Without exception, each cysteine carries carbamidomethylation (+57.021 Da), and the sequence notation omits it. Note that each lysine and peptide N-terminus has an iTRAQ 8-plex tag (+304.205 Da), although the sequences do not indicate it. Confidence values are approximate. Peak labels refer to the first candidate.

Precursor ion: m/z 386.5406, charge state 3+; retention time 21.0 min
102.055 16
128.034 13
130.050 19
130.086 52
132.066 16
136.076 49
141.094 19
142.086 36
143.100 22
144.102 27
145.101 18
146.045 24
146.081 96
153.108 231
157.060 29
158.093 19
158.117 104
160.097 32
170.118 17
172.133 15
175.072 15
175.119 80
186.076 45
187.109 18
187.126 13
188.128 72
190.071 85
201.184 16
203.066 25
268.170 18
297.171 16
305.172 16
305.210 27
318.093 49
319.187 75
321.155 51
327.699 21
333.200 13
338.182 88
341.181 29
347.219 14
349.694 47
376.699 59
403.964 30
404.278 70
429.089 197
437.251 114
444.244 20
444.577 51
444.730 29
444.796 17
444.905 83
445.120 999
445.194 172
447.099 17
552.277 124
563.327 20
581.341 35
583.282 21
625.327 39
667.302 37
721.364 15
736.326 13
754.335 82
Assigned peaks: y1 175.119, y2 338.182, y3 437.251, y4 552.277, y5 667.302, y6 754.335, b1 404.278, b4 721.364, y1-NH3 158.093, y2-NH3 321.155, y6-H2O 736.326, immonium Y 136.076, tag ion 305.210
Match: VSDDVYR
Match confidence: 99%
Next best: none found
Molecular formula: C43[13C]7H80N13[15N]O17
Mass error: -2.7 ppm
Intensity explained: 20%
Bond coverage: 6 of 6
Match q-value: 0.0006
Observed mass: 1156.600 Da
Order taken from the database: none

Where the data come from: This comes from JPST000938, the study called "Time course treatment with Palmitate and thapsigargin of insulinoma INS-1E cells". The biological source of the sample is Rattus rattus. Conditions of this sample: material: INS-1E insulinoma cells; strain: INS-1E. The protease here was trypsin. The spectra come from LTQ Orbitrap Velos, and fragmentation was by HCD.